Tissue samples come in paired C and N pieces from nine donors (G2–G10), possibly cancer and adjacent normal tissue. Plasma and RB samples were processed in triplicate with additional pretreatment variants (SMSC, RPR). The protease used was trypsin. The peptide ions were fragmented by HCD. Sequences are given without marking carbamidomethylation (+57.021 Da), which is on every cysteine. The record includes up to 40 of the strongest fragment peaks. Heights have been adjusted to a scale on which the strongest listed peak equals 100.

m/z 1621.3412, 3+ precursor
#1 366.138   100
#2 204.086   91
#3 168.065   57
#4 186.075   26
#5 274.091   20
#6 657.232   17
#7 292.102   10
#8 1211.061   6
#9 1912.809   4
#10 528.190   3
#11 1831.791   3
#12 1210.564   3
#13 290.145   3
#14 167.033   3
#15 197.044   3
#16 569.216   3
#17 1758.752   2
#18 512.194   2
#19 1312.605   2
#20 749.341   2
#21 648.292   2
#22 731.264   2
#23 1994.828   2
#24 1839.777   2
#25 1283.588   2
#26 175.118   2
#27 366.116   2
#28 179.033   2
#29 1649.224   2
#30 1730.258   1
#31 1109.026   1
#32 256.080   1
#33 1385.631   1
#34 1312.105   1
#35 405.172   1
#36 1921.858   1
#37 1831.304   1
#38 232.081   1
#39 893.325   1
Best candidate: SLGSGGSVSQLFSNFTGSVDDR plus an N-glycan near 2645 Da; its composition is open
Posterior probability: 90%
Observed mass: 4861.002 Da
Assignments:
#1 366.138   100 = HexHexNAc oxonium
#2 204.086   91 = HexNAc oxonium
#3 168.065   57 = HexNAc-2H2O oxonium
#4 186.075   26 = HexNAc-H2O oxonium
#5 274.091   20 = ?
#6 657.232   17 = ?
#7 292.102   10 = ?
#8 1211.061   6 = Y1++ isotope
#9 1912.809   4 = ?
#10 528.190   3 = Hex2HexNAc oxonium
#11 1831.791   3 = ?
#12 1210.564   3 = Y1++
#13 290.145   3 = y2
#14 167.033   3 = ?
#15 197.044   3 = ?
#16 569.216   3 = ?
#17 1758.752   2 = ?
#18 512.194   2 = HexHexNAcFuc oxonium
#19 1312.605   2 = Y2++ isotope
#20 749.341   2 = y7
#21 648.292   2 = y6
#22 731.264   2 = ?
#23 1994.828   2 = ?
#24 1839.777   2 = ?
#25 1283.588   2 = Y1+Fuc++
#26 175.118   2 = y1
#27 366.116   2 = ?
#28 179.033   2 = ?
#29 1649.224   2 = ?
#30 1730.258   1 = ?
#31 1109.026   1 = Y0++
#32 256.080   1 = ?
#33 1385.631   1 = ?
#34 1312.105   1 = Y2++
#35 405.172   1 = y3
#36 1921.858   1 = ?
#37 1831.304   1 = ?
#38 232.081   1 = ?
#39 893.325   1 = ?